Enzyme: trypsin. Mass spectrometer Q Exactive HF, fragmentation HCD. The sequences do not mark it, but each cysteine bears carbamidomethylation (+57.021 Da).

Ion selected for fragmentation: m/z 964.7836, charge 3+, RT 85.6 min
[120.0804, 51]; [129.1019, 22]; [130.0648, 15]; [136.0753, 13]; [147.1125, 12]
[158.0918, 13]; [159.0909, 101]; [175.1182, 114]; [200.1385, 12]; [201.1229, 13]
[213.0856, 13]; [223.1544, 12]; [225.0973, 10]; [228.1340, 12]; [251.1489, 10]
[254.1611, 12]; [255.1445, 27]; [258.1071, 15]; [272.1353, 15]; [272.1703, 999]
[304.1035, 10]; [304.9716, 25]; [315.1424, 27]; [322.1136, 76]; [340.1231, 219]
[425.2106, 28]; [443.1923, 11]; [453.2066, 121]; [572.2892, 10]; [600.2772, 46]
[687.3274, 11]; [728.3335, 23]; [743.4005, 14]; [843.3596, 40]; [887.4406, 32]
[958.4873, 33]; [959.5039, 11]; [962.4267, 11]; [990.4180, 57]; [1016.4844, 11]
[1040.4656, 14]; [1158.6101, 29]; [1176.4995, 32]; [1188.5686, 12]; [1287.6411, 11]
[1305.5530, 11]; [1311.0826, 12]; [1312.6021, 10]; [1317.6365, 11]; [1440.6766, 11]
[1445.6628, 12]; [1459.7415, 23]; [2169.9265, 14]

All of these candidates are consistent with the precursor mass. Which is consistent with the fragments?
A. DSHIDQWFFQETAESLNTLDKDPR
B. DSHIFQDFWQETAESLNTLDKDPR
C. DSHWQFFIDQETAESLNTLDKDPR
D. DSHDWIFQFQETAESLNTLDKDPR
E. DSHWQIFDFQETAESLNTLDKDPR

Pick B, DSHIFQDFWQETAESLNTLDKDPR. The counts of b and y ions that match are 11 for A, 15 for B, 10 for C, 10 for D and 10 for E.

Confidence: 99%
Assigned peaks: imm F (120.0804) | y1-NH3 (158.0918) | imm W (159.0909) | y1 (175.1182) | internal LN-CO (200.1385) | internal SL (201.1229) | internal DP (213.0856) | internal HI-CO (223.1544) | internal SH (225.0973) | internal LN (228.1340) | internal HI (251.1489) | y2-H2O (254.1611) | y2-NH3 (255.1445) | internal QE (258.1071) | y2 (272.1703) | internal WQ (315.1424) | b3-H2O (322.1136) | b3 (340.1231) | a4 (425.2106) | b4 (453.2066) | b5 (600.2772) | b6 (728.3335) | y6 (743.4005) | b7 (843.3596) | y8 (958.4873) | a8 (962.4267) | b8 (990.4180) | y17-H2O²⁺ (1016.4844) | y10 (1158.6101) | b9 (1176.4995) | y11 (1287.6411) | b22²⁺ (1311.0826) | y13 (1459.7415)